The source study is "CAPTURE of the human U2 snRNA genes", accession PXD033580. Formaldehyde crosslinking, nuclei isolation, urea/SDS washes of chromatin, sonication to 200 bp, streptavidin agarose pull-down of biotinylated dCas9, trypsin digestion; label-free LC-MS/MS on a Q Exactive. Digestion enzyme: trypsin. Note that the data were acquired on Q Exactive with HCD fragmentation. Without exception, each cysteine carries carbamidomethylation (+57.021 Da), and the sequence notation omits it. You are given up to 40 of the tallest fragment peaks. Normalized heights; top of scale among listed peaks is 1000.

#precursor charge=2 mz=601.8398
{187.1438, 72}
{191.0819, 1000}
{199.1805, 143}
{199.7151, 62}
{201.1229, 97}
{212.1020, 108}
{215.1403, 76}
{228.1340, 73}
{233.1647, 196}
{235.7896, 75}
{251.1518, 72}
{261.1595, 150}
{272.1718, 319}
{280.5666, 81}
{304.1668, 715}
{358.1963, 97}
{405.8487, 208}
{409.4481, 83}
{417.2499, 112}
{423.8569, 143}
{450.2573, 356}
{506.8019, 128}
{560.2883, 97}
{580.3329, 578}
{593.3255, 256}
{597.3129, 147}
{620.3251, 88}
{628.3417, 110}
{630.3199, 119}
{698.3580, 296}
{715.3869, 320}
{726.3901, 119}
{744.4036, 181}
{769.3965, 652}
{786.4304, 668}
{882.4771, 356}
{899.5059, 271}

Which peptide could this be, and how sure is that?
[+43.0058]-FLIATGERPR
Confidence: very likely

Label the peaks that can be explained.
191.0819 is b1 | 272.1718 is y2 | 304.1668 is b2 | 358.1963 is y6(2+) | 417.2499 is b3 | 450.2573 is y8(2+) | 506.8019 is y9(2+) | 593.3255 is prec-NH3(2+) | 597.3129 is y5-NH3 | 628.3417 is b6-H2O | 698.3580 is y6-NH3 | 715.3869 is y6 | 769.3965 is y7-NH3 | 786.4304 is y7 | 882.4771 is y8-NH3 | 899.5059 is y8

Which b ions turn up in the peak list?
b1, b2 and b3.

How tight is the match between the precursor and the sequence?
The calculated m/z equals 601.8357; accordingly, the error equals +6.9 ppm.

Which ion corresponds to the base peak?
Peak at m/z 191.0819, assigned b1: the first residue (F), charge 1+.